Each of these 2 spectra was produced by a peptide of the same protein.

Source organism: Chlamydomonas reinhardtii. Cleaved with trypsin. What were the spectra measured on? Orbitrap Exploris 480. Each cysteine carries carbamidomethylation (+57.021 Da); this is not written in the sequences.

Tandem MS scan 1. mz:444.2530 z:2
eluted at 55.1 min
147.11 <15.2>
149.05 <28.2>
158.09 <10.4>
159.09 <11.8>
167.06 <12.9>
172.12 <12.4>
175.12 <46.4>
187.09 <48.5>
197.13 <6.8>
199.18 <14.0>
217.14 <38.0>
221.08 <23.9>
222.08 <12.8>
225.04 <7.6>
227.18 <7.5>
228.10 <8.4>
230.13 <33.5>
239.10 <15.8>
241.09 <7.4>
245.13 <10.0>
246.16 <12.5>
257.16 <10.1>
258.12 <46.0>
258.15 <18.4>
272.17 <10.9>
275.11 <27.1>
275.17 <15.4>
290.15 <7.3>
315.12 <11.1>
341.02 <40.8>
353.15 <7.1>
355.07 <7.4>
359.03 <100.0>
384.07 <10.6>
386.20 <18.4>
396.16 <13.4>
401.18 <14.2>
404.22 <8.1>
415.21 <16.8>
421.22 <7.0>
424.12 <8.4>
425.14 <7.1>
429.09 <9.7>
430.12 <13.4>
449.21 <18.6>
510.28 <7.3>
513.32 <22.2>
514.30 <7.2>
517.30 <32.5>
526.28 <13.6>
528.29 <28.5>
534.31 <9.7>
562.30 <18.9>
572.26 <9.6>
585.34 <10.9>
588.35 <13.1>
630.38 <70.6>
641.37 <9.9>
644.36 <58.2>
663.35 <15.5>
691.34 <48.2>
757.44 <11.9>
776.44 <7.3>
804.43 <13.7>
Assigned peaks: y1 (147.11), y2 (275.17), y3 (404.22), y4 (517.30), y5 (630.38), b2 (258.12), y2-H2O (257.16), y2-NH3 (258.15), y3-H2O (386.20), a2 (230.13), immonium W (159.09)
Proposed peptide: AWILEQK (prob. 0.99)

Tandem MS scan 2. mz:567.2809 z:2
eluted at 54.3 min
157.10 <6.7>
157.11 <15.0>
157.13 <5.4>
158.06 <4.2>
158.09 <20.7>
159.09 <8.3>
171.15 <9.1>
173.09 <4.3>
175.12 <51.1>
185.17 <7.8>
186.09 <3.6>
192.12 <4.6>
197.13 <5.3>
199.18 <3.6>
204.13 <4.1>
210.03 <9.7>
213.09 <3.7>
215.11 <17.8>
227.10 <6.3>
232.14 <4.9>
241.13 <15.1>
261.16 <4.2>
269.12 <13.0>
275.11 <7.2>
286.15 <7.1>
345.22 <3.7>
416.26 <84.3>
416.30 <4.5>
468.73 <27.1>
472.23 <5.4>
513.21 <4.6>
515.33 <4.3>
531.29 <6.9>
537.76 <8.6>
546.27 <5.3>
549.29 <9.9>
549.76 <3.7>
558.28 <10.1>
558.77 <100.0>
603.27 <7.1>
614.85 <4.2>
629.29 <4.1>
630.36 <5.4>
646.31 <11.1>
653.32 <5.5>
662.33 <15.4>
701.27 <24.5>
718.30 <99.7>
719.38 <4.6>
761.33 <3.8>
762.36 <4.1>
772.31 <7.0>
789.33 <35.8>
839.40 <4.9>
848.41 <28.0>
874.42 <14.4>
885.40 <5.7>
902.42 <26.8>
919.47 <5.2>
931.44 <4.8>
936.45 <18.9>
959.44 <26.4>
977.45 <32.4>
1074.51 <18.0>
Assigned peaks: y1 (175.12), y2 (232.14), y3 (345.22), y4 (416.26), y5 (531.29), y6 (662.33), y7 (848.41), y8 (977.45), b2 (286.15), b3 (472.23), b4 (603.27), b5 (718.30), b6 (789.33), b7 (902.42), b8 (959.44), y1-H2O (157.11), y1-NH3 (158.09), y2-NH3 (215.11), b2-NH3 (269.12), b5-NH3 (701.27), b6-NH3 (772.31), b7-NH3 (885.40), a7 (874.42), a8 (931.44), p-H2O++ (558.28), p-NH3++ (558.77), immonium W (159.09)
Proposed peptide: REWMDALGR (prob. 0.99)

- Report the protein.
  Photosystem-II repair protein (REP27, A1YSB4).

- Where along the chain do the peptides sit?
  REWMDALGR (146-154), AWILEQK (386-392).

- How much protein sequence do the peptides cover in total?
  The sequence coverage is 16 of 449 residues, equal to 4%.